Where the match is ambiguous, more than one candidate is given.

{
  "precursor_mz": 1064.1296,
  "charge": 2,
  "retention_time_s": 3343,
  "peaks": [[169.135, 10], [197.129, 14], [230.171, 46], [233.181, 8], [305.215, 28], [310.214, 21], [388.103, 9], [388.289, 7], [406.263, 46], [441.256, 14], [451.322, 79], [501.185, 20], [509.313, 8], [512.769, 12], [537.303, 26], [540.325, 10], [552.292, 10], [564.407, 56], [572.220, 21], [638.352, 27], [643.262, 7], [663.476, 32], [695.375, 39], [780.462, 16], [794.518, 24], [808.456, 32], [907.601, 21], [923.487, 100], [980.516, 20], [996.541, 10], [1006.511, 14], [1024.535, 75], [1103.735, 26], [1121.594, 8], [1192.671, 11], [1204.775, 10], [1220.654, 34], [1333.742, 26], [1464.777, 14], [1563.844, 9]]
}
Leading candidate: [TMTpro]-TMTGLDTPVLMVIK[TMTpro]
Reliability: firm
Alternatives: none found
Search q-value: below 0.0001
Protein: Oxidation resistance protein 1 (Oxr1, Q4KMM3)
Observed mass: 2126.245 Da
Residues whose order the peaks leave open: none
Fragment matches: 169.14 -> int. PV-CO | 197.13 -> int. PV | 305.22 -> cleaved tag | 310.21 -> int. PVL | 406.26 -> b1 | 441.26 -> int. PVLM | 451.32 -> y1 | 509.31 -> a2 | 537.30 -> b2 | 540.33 -> int. PVLMV | 564.41 -> y2 | 638.35 -> b3 | 663.48 -> y3 | 695.38 -> b4 | 780.46 -> a5 | 794.52 -> y4 | 808.46 -> b5 | 907.60 -> y5 | 923.49 -> b6 | 996.54 -> a7 | 1024.54 -> b7 | 1103.74 -> y7 | 1121.59 -> b8 | 1204.78 -> y8 | 1220.65 -> b9 | 1333.74 -> b10 | 1464.78 -> b11 | 1563.84 -> b12

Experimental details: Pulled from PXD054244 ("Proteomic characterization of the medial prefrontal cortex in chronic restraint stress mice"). The origin of the sample is Mus musculus. Conditions of this sample: material: medial prefrontal cortex. Protease used: trypsin. Note that the instrument was Orbitrap Fusion Lumos.